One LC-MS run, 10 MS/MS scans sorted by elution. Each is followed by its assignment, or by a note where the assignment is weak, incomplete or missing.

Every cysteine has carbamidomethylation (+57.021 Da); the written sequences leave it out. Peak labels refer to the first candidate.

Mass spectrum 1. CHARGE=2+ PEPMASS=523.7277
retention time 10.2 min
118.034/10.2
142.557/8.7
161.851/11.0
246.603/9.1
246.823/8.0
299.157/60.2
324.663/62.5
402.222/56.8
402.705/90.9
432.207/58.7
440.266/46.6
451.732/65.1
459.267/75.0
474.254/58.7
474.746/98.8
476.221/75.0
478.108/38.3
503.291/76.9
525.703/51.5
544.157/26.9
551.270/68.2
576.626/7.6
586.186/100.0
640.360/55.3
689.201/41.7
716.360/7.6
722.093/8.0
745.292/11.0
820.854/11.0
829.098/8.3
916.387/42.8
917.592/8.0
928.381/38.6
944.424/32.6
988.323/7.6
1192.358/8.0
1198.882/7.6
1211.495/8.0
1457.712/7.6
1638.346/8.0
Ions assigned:
503.291  y4
640.360  y5
544.157  b3
474.746  precursor-H3PO4^2
First choice: Y[Phospho]YHQVTR
Match confidence: uncertain, 55%
Next best: YY[Phospho]HQVTR [outside chance, 35%]
Too few site-determining ions to place the modification firmly.

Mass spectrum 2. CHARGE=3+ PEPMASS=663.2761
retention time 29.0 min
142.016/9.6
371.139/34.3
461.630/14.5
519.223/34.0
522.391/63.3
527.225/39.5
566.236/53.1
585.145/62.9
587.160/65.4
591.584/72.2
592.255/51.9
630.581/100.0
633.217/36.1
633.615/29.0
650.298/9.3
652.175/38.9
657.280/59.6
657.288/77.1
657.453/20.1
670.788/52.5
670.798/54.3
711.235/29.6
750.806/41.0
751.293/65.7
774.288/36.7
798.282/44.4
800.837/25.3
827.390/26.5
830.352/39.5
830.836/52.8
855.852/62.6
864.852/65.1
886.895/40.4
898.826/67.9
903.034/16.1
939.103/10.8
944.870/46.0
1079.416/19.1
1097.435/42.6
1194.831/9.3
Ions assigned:
519.223  y4
670.788  y11^2
750.806  y12^2
864.852  y14^2
944.870  y15^2
855.852  y14-H2O^2
371.139  b3-H2O
898.826  b15-NH3^2
657.280  precursor-H2O^3
527.225  int(Y[Phospho]LGL)
First choice: VCEVCSAY[Phospho]LGLHDNDR
Match confidence: probable, 90%
Next best: n/a

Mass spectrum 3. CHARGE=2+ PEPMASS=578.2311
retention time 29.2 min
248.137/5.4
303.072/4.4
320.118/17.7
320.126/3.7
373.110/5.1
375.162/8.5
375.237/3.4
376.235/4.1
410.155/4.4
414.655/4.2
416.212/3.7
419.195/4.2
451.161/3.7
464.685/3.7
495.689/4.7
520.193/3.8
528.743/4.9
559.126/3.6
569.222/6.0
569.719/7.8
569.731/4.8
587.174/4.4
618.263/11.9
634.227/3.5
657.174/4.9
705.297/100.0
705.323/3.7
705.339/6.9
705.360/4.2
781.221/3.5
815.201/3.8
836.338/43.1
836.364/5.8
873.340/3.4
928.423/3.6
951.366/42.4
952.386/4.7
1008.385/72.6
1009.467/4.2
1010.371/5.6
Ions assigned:
375.237  y3
618.263  y4
705.297  y5
836.338  y6
951.366  y7
1008.385  y8
320.126  b3
451.161  b4
781.221  b6
410.155  y6-NH3^2
495.689  y8-H2O^2
520.193  b5-H2O
569.222  precursor-H2O^2
569.719  precursor-NH3^2
First choice: FGDMSY[Phospho]SIR
Match confidence: secure, 99%
Next best: n/a

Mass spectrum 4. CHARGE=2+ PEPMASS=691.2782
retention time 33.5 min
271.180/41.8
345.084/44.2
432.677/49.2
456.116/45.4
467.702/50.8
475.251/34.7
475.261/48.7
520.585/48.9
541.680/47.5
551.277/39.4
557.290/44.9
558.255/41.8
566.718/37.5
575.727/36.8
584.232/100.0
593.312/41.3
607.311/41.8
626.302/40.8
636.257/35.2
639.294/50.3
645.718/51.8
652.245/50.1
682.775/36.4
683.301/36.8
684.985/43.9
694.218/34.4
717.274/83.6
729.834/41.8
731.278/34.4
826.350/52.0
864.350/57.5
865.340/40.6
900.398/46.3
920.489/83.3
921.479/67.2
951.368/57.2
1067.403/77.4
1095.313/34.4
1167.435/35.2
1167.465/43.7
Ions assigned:
717.274  y5
864.350  y6
432.677  y6^2
951.368  y7
1167.465  y9
584.232  y9^2
575.727  y9-NH3^2
682.775  precursor-NH3^2
First choice: DVTDSFY[Phospho]PAMR
Match confidence: probable, 90%
Next best: n/a

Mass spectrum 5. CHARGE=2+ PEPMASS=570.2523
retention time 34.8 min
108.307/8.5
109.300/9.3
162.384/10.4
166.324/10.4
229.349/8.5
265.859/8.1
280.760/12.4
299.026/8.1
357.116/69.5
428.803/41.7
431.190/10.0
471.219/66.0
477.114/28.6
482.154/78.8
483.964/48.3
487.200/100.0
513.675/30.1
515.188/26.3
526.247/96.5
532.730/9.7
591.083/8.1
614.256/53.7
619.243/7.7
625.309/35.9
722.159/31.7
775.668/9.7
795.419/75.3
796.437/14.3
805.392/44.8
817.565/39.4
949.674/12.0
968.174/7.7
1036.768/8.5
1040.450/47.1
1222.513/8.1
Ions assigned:
526.247  y4
625.309  y5
795.419  y7
515.188  b4
614.256  b5
First choice: TY[Phospho]GLVGYMR
Match confidence: probable, 85%
Next best: T[Phospho]YGLVGYMR [outside chance, 5%]
Too few site-determining ions to place the modification firmly.

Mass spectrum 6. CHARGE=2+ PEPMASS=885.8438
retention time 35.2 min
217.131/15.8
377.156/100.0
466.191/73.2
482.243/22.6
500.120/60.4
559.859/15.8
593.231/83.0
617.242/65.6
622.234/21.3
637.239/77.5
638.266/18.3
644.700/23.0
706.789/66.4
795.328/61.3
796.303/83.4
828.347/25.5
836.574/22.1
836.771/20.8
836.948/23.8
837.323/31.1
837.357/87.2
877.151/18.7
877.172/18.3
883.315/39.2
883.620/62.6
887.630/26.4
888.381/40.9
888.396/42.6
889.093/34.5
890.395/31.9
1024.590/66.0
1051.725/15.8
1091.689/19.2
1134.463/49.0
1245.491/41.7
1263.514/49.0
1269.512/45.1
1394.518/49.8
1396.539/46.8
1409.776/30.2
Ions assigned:
888.381  y6
1134.463  y8
1263.514  y9
1394.518  y10
377.156  b4
637.239  b6
883.315  b8
1245.491  y9-H2O
First choice: [Gln->pyro-Glu]-QAHGMEMDY[Phospho]EEVIR
Match confidence: probable, 90%
Next best: n/a

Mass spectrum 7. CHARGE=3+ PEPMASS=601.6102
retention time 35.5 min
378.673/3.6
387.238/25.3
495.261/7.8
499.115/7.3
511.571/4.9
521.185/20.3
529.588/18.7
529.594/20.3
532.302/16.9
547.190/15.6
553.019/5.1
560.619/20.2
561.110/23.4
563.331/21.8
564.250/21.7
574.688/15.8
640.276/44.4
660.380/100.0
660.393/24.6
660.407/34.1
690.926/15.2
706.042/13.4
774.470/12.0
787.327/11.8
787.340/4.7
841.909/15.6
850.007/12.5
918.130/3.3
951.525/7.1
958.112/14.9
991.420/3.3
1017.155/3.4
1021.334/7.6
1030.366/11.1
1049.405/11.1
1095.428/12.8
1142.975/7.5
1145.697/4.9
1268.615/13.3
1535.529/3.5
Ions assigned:
563.331  y4
660.380  y5
387.238  y6^2
640.276  b5
787.340  b6
1030.366  b7
First choice: [Gln->pyro-Glu]-QRDQEFY[Phospho]IPYRPK
Match confidence: probable, 90%
Next best: n/a

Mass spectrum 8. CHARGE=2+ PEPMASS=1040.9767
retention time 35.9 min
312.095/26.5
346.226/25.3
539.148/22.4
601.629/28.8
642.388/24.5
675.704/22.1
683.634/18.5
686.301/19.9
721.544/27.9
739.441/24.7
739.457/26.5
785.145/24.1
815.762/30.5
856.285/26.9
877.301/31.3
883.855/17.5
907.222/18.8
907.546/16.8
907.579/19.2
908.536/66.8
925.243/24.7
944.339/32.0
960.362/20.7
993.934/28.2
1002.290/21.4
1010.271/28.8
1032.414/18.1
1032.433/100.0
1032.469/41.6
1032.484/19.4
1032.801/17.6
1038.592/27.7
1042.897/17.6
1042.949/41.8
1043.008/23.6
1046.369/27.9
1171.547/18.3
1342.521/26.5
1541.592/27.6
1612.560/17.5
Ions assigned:
642.388  y6
739.441  y7
907.546  y9
1342.521  b11
1032.469  precursor-NH3^2
First choice: WVNGEYS[Phospho]EEPAPTPVLGR
Match confidence: outside chance, 30%
Next best: WVNGEY[Phospho]SEEPAPTPVLGR [outside chance, 25%]; something else [uncertain, 45%]
Too few site-determining ions to place the modification firmly.

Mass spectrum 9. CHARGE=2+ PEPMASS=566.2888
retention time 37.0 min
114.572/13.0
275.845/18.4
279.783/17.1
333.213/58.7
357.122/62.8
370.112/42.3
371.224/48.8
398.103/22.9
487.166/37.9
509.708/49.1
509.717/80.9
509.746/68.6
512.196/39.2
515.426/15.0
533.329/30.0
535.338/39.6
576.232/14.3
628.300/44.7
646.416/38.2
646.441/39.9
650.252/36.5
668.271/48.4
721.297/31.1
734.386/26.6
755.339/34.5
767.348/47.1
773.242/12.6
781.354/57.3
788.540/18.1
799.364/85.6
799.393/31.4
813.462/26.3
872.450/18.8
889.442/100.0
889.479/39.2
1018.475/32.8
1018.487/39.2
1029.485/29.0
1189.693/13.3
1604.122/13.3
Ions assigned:
333.213  y3
533.329  y5
646.416  y6
889.442  y7
1018.487  y8
509.746  y8^2
799.364  b6
668.271  b5-H2O
781.354  b6-H2O
First choice: LEY[Phospho]LSLVSK
Match confidence: secure, 99%
Next best: n/a

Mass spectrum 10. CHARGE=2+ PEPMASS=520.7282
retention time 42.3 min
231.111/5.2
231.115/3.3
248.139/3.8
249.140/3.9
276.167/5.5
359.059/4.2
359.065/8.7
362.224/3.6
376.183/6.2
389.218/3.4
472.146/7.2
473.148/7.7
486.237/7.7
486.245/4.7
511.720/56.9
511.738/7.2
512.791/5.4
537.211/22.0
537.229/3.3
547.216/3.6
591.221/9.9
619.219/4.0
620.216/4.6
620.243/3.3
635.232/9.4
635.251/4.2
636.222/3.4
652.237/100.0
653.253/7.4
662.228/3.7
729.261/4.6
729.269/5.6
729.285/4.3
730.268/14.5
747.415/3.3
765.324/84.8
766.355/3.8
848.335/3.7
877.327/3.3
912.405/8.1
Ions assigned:
537.211  y3
652.237  y4
765.324  y5
389.218  b3
486.237  b4-H2O
729.261  b5-H2O
877.327  b6-NH3
248.139  a2
511.720  precursor-H2O^2
359.065  int(DY[Phospho])
472.146  int(LDY[Phospho])
619.219  int(FLDY[Phospho])
First choice: QFLDY[Phospho]FK
Match confidence: secure, 99%
Next best: n/a

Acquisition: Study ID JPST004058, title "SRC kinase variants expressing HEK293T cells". Origin (species): Homo sapiens. The protease here was trypsin.